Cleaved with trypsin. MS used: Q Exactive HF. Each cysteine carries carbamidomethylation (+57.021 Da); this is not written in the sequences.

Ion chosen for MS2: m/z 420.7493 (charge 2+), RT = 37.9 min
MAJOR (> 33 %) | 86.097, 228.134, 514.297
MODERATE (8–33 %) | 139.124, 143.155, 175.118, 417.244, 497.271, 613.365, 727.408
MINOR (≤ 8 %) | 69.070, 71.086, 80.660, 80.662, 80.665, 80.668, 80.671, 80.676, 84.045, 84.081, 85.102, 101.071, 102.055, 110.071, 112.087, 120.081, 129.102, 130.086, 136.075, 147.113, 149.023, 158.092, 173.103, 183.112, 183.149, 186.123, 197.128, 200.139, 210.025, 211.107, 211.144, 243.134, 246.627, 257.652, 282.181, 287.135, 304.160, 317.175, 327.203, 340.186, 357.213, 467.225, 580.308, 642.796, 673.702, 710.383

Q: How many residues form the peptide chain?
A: Residue count: 7.

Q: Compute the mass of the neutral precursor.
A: 839.484 Da [(m/z − 1.00728) × 2].

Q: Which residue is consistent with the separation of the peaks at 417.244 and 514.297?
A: They sit 97.053 apart, and that matches proline (P) (residue mass 97.053).

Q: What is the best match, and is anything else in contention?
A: INVPLER (0.99)

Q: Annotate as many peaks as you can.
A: y(1) (175.118) | y(2) (304.160) | y(3) (417.244) | y(4) (514.297) | y(4)^2+ (257.652) | y(5) (613.365) | y(6) (727.408) | b(2) (228.134) | b(3) (327.203) | y(1)-NH3 (158.092) | y(2)-NH3 (287.135) | y(4)-NH3 (497.271) | y(6)-NH3 (710.383) | b(2)-NH3 (211.107) | a(2) (200.139) | internal PL-CO (183.149) | internal VP (197.128) | internal PL (211.144) | internal LE (243.134) | internal PLE (340.186) | immonium E-H2O (84.045) | immonium L/I (86.097) | immonium E (102.055) | immonium R-NH3 (112.087)

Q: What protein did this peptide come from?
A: Fumarate hydratase (Smp_158240, A0A3Q0KQY7), residues 19 to 25 (not unique: other genes encoding it, 1).

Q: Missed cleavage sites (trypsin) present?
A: There are none.